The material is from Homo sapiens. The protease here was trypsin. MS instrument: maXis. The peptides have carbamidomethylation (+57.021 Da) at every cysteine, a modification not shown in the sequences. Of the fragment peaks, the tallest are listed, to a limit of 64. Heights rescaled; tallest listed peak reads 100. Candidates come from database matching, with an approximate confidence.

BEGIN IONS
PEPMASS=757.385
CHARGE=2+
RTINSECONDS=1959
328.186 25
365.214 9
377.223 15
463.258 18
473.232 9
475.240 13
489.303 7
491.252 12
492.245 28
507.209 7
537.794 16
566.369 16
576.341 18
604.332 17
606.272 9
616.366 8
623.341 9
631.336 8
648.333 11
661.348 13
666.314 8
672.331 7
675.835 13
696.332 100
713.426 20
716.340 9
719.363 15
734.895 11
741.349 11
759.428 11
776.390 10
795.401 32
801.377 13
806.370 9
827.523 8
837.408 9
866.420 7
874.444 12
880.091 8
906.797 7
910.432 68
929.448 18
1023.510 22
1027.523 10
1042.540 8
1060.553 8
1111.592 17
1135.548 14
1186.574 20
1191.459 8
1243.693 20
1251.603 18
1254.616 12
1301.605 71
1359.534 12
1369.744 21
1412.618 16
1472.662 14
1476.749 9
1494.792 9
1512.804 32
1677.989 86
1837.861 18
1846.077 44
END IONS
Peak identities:
492.245	y4
696.332	y6
795.401	y7
910.432	y8
1023.510	y9
1186.574	y10
1301.605	y11
328.186	b3
491.252	b4
604.332	b5
719.363	b6
463.258	a4
576.341	a5
507.209	int(DYLD)
Rank 1: LVDYLDVGFDTTR
Match probability: 99%
Modified residues: none; Elemental formula: C68H104N16O23; Calculated mass: 1512.7460 Da; Explained intensity: 39%; Cleavages seen: 7 of 12; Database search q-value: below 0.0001; Source protein: Collagen alpha-3(VI) chain (COL6A3, P12111); Protein positions: 1258-1270; Organism: Homo sapiens